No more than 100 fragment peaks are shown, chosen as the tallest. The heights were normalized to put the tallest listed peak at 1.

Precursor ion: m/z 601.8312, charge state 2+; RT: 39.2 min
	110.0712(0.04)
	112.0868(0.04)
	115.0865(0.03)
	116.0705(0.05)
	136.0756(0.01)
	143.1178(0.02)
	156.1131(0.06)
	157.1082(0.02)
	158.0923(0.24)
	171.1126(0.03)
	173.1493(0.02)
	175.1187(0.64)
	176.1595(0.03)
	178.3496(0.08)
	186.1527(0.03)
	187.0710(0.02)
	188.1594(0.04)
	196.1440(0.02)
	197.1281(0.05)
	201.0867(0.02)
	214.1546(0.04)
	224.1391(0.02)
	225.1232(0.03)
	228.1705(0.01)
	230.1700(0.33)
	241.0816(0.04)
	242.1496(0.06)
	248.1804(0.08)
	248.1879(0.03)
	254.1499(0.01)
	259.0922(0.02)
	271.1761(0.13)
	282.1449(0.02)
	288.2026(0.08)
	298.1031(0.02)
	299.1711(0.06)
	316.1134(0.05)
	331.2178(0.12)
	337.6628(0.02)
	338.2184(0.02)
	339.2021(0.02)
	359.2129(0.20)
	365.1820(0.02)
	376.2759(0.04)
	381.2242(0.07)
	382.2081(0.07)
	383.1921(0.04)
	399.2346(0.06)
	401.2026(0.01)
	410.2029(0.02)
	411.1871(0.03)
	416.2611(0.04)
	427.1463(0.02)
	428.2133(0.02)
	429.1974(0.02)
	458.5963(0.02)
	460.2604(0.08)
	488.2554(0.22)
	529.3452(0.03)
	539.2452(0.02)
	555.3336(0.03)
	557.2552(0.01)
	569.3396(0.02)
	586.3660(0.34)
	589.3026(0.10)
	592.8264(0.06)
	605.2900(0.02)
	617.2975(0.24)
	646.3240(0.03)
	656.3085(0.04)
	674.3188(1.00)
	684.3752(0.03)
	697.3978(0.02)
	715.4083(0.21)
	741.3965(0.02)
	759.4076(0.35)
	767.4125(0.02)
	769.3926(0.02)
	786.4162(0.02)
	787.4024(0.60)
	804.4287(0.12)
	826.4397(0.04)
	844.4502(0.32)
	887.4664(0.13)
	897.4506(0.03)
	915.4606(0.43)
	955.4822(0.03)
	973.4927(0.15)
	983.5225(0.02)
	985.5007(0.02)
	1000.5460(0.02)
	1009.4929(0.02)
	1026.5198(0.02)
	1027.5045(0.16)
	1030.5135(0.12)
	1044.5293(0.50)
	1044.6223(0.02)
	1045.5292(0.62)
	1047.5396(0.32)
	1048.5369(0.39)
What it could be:
#1 [+229.1629]-EEEGLQLR [50%]
#2 [+229.1629]-EEEGIQLR [50%]
Mass alone cannot separate the I and L versions.
Assignments (first sequence): 112.0868: R-NH3 immonium, 143.1178: internal-GL-CO, 157.1082: y1-H2O, 158.0923: y1-NH3, 171.1126: internal-GL, 175.1187: y1, 187.0710: internal-EG, 214.1546: internal-LQ-CO, 230.1700: cleaved tag, 241.0816: internal-EE-H2O, 242.1496: internal-LQ, 259.0922: internal-EE, 271.1761: y2-NH3, 288.2026: y2, 298.1031: internal-EEG-H2O, 299.1711: internal-GLQ, 316.1134: internal-EEG, 331.2178: a1, 359.2129: b1, 399.2346: y3-NH3, 416.2611: y3, 428.2133: internal-EGLQ, 429.1974: internal-EEGL, 460.2604: a2, 488.2554: b2, 529.3452: y4, 569.3396: y5-NH3, 586.3660: y5, 589.3026: a3, 592.8264: prec-H2O++, 617.2975: b3, 646.3240: a4, 656.3085: b4-H2O, 674.3188: b4, 697.3978: y6-H2O, 715.4083: y6, 759.4076: a5, 769.3926: b5-H2O, 787.4024: b5, 826.4397: y7-H2O, 844.4502: y7, 887.4664: a6, 897.4506: b6-H2O, 915.4606: b6

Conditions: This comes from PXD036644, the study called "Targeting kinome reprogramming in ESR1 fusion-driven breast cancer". Species listed for the study: Homo sapiens and Mus musculus. Cryo-pulverized tumors lysed in 8M urea, LysC/trypsin digested, TMT11 labelled, high-pH RP fractionated (96 to 25 fractions); Fe-NTA phosphopeptide enrichment; Easy-nLC 1200 with Orbitrap Fusion Lumos, HCD. Experimental condition: material: patient-derived xenograft tumor; clinical group: ER-positive breast cancer; fraction: 05. The digesting enzyme was trypsin. Ion dissociation was performed by HCD.